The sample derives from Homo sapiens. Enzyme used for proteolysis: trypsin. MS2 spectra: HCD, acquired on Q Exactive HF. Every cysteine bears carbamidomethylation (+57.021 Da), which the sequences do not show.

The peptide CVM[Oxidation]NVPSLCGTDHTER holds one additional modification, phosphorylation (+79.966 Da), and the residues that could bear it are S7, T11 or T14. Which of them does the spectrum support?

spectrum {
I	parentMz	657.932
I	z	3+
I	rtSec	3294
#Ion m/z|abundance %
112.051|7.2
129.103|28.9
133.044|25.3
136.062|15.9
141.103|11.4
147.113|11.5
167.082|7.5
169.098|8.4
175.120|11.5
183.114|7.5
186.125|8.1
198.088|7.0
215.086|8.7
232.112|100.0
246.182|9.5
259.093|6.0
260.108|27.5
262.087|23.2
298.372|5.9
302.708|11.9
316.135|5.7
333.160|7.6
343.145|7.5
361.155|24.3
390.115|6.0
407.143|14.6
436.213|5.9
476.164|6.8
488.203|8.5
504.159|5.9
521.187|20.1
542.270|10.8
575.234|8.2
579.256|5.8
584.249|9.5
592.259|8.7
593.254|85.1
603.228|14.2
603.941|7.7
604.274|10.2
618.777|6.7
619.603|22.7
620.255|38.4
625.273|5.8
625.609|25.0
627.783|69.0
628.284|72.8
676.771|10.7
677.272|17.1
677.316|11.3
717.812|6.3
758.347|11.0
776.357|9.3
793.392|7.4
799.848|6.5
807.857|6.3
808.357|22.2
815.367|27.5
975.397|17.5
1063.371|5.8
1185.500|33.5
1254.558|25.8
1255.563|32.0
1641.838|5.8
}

y6 at 758.347, y7 at 815.367 and y8 at 975.397: consistent with S7, not with T11. Modification at S7 explains y6 at 758.347, y7 at 815.367 and y8 at 975.397; modification at T14 does not. The residue carrying it is S7: CVM[Oxidation]NVPS[Phospho]LCGTDHTER.

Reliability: 99%
Explained peaks:
m/z 175.12: y1 +R
m/z 542.27: y4 +HTE
m/z 758.35: y6 +TD
m/z 815.37: y7 +G
m/z 975.40: y8 +C
m/z 488.20: y8 2+
m/z 676.77: y11 2+ +PS[Phospho]L
m/z 260.11: b2 +CV
m/z 407.14: b3 +M[Oxidation]
m/z 521.19: b4 +N
m/z 620.26: b5 +V
m/z 579.26: y10-H3PO4 2+
m/z 1254.56: y11-H3PO4
m/z 627.78: y11-H3PO4 2+
m/z 677.32: y12-H3PO4 2+
m/z 807.86: y14-H3PO4 2+
m/z 343.15: b3-CH4SO
m/z 504.16: b4-NH3
m/z 603.23: b5-NH3
m/z 133.04: a1
m/z 232.11: a2
m/z 592.26: a5
m/z 625.27: prec-H3PO4 3+
m/z 262.09: internal M[Oxidation]N
m/z 361.16: internal VM[Oxidation]N
m/z 628.28: y11-H3PO4 2+ iso1
m/z 677.27: y11 2+ iso1
m/z 1255.56: y11-H3PO4 iso1